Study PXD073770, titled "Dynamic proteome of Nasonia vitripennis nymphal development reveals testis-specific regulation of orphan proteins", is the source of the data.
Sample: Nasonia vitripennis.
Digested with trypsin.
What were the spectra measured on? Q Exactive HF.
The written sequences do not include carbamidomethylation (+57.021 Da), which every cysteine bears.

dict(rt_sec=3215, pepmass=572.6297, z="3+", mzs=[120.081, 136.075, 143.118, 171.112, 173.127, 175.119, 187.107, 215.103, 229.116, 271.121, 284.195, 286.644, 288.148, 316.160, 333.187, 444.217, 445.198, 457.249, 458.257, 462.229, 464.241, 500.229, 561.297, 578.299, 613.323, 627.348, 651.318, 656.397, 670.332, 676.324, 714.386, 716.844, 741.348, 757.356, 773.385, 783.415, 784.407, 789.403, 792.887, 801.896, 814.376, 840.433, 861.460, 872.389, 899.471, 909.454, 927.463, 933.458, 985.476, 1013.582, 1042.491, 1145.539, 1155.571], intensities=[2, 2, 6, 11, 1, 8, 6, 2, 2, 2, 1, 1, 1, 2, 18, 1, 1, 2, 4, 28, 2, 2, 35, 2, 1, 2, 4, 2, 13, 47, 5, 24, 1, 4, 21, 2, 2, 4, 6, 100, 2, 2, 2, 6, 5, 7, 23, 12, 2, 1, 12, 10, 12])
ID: IGIMRPDGSIDVESAR
Probability: 99%
Alternative assignments: none in contention
Modifications: none | Elemental formula: C71H122N22O25S | Calculated mass: 1714.8672 Da | Intensity explained: 85% | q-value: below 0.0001 | Protein's organism: Nasonia vitripennis | Order not shown by the fragments: P6-D7, S14-A15
Labelled peaks: y15 2+ (801.896), y6 (676.324), y5 (561.297), y4 (462.229), y13 2+ (716.844), b9 (927.463), y14 2+ (773.385), y3 (333.187), y9 (933.458), b11 (1155.571), b2 (171.112), y11 (1145.539), y1 (175.119), b9-H2O (909.454), a2 (143.118), y15-H2O 2+ (792.887), internal DV-CO (187.107), a9 (899.471), y7 (789.403), y12 2+ (651.318), b7 (783.415), b11 2+ (578.299), y3-NH3 (316.160), b9 2+ (464.241), internal MRPD (500.229), internal DV (215.103), internal ID (229.116), b8 (840.433), internal MR (288.148), b3 (284.195), y4-NH3 (445.198), y4-H2O (444.217)